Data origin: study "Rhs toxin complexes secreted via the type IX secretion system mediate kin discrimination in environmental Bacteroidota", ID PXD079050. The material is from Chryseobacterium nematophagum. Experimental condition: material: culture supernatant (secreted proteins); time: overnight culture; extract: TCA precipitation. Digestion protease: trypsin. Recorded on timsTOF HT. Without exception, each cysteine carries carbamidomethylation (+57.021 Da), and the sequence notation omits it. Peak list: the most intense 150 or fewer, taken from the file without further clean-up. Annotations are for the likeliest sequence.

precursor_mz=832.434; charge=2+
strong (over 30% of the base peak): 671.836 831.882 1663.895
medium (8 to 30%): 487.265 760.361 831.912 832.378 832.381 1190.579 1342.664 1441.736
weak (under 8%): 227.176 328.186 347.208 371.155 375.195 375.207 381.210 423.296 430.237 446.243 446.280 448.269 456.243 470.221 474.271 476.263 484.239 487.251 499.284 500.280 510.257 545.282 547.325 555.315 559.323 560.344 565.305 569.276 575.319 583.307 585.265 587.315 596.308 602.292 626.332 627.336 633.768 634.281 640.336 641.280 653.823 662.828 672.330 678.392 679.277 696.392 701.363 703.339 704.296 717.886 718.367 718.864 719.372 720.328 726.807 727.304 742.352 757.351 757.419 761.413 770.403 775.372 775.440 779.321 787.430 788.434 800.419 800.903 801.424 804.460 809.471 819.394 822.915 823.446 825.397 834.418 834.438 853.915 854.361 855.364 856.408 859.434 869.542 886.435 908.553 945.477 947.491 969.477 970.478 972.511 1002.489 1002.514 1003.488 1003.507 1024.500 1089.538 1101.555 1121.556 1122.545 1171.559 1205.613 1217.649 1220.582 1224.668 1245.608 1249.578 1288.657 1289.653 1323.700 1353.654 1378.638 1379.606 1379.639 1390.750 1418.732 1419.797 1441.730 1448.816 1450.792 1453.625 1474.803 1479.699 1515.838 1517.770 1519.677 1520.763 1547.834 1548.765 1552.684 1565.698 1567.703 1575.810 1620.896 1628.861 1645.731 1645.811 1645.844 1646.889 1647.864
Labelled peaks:
m/z 500.280: y_5+
m/z 587.315: y_6+
m/z 718.367: y_7+
m/z 775.372: y_8+
m/z 945.477: y_10+
m/z 1002.514: y_11+
m/z 1089.538: y_12+
m/z 545.282: y_12++
m/z 1190.579: y_13+
m/z 1289.653: y_14+
m/z 375.207: b_4+
m/z 474.271: b_5+
m/z 575.319: b_6+
m/z 1517.770: b_17+
m/z 1418.732: y_15-H2O+
m/z 701.363: b_8-H2O+
m/z 347.208: a_4+
m/z 446.280: a_5+
m/z 547.325: a_6+
m/z 719.372: y_7+ 13C
Assignment: GGIFVTSGLGGMSGAQPK
Probability: 90%
Species: Chryseobacterium nematophagum | Residues whose order the peaks leave open: G1-F4, L9-G10, G14-P17